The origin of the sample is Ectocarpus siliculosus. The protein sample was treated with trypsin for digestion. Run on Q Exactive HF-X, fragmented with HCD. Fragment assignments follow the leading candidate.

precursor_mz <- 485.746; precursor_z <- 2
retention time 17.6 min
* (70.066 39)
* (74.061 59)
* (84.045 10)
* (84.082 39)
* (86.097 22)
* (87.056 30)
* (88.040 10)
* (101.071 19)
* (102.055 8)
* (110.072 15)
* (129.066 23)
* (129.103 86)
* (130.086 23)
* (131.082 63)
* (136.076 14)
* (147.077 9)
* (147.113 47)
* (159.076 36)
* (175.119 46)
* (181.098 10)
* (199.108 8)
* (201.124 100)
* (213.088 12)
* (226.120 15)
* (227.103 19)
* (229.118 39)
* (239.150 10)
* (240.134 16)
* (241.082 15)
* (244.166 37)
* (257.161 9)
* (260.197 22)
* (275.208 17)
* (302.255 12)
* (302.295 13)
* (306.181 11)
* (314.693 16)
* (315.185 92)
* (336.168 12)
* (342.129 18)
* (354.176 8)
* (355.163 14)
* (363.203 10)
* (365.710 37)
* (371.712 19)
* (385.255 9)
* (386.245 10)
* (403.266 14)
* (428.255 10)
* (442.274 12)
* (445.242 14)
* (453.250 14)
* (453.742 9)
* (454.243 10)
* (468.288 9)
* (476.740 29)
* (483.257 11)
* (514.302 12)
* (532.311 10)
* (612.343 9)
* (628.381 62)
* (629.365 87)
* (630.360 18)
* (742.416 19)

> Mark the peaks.
- imm(P), 70.066
- imm(T), 74.061
- a1, 84.045
- imm(K-NH3), 84.082
- imm(Q), 101.071
- imm(E), 102.055
- y1-H2O, 129.103
- y1-NH3, 130.086
- y1, 147.113
- a2, 213.088
- b2, 241.082
- y2, 275.208
- y5-H2O++, 306.181
- y5++, 315.185
- b3, 342.129
- int(PEQ), 355.163
- y6++, 365.710
- y3-H2O, 385.255
- y3-NH3, 386.245
- y3, 403.266
- p-H2O++, 476.740
- int(PEQK), 483.257
- y4-H2O, 514.302
- y4, 532.311
- y5-NH3, 612.343
- y5, 629.365

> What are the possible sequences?
(pyro)-QETPEQKK, 99%